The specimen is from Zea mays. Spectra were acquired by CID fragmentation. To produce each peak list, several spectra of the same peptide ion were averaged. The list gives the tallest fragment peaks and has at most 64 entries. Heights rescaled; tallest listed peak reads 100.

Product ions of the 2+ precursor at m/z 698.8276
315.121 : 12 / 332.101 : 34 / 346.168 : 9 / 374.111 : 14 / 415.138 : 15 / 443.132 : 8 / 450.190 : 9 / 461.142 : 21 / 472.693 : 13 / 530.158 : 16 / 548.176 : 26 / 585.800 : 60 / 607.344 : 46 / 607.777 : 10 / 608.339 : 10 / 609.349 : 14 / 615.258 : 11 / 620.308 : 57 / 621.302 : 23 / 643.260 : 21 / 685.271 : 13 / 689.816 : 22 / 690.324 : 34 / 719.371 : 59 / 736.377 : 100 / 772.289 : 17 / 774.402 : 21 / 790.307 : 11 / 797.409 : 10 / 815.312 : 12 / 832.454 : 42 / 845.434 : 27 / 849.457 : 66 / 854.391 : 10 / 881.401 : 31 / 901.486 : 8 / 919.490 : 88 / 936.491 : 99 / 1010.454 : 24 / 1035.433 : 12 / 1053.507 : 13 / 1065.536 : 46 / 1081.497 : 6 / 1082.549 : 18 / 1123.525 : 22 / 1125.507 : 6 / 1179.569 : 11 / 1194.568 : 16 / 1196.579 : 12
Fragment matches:
y5 607.344
y6 +E 736.377
y7 +L 849.457
y8 +S 936.491
y9 +E 1065.536
y10 +E 1194.568
b3 +SDE 332.101
b4 +E 461.142
b5 +S 548.176
b7 +LE 790.307
b4-H2O 443.132
b5-H2O 530.158
b6-H2O 643.260
b7-H2O 772.289
precursor-H2O 2+ 689.816
int. DEE 374.111
y5 isotope 608.339
precursor-H2O 2+ isotope 690.324
Candidate: SDEESLEFDVVK
Match confidence: very strong
Competing matches: -
Modifications: none | Order not fixed by the main ion series: S1-D2, F8-K12